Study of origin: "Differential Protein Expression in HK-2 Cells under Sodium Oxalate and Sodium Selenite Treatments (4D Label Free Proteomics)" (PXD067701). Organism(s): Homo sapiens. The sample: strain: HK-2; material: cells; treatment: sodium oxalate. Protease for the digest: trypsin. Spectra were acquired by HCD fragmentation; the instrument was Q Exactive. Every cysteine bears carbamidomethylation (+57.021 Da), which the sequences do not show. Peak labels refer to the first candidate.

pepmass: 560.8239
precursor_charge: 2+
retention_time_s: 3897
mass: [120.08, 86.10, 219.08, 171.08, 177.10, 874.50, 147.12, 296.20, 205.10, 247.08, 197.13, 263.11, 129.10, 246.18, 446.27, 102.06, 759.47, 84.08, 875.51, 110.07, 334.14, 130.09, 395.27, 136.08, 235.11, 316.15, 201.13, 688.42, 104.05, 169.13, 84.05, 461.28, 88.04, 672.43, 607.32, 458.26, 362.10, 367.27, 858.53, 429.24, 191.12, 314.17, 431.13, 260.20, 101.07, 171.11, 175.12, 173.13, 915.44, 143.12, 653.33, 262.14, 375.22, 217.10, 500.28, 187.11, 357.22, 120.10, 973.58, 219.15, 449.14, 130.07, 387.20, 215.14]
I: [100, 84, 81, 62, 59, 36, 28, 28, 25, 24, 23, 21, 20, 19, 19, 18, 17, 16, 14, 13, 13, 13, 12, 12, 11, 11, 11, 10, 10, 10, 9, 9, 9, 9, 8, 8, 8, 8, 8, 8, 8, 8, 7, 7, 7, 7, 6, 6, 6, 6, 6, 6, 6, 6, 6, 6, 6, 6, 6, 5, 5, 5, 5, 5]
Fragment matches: [(147.12, "y1"), (260.20, "y2"), (688.42, "y6"), (858.53, "y8"), (973.58, "y9"), (263.11, "b2"), (334.14, "b3"), (129.10, "y1-H2O"), (130.09, "y1-NH3"), (235.11, "a2"), (316.15, "internal VTD"), (429.24, "internal TDVI"), (84.08, "imm. K-NH3"), (86.10, "imm. L/I"), (88.04, "imm. D"), (120.08, "imm. F")]
Ranked matches:
#1 FDAVTDVIIK [80%]
Observed mass: 1119.633 Da